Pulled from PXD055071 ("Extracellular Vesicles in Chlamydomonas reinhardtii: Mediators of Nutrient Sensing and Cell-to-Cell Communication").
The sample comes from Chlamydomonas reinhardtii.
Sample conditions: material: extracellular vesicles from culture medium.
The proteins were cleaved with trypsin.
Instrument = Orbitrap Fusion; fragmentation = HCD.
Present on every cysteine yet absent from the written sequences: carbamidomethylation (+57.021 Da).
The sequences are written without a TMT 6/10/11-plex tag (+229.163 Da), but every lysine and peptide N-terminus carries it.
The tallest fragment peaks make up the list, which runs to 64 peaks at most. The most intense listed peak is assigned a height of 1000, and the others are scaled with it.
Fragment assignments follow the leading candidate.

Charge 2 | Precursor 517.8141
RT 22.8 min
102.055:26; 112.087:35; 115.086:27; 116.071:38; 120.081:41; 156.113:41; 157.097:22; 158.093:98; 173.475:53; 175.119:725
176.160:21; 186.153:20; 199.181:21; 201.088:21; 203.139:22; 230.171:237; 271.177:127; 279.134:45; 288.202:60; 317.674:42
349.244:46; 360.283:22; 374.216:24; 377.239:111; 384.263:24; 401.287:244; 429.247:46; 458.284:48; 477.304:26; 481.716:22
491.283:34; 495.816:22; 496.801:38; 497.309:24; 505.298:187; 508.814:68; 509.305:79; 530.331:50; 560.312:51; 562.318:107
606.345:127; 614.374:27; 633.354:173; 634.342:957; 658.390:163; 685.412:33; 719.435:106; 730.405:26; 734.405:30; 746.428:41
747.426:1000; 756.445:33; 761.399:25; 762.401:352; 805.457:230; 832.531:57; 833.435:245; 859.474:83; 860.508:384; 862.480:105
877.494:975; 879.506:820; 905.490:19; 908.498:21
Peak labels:
- 175.119: y1 +R
- 288.202: y2 +L
- 401.287: y3 +L
- 530.331: y4 +E
- 505.298: b3 +GAF
- 634.342: b4 +E
- 747.426: b5 +L
- 860.508: b6 +L
- 158.093: y1-NH3
- 271.177: y2-NH3
- 384.263: y3-NH3
- 477.304: a3
- 606.345: a4
- 719.435: a5
- 508.814: prec-H2O 2+
- 509.305: prec-NH3 2+
- 102.055: immonium E
- 112.087: immonium R-NH3
- 120.081: immonium F
- 230.171: cleaved tag
Hits:
* GAFELLR (75%)
Neutral mass: 1033.614 Da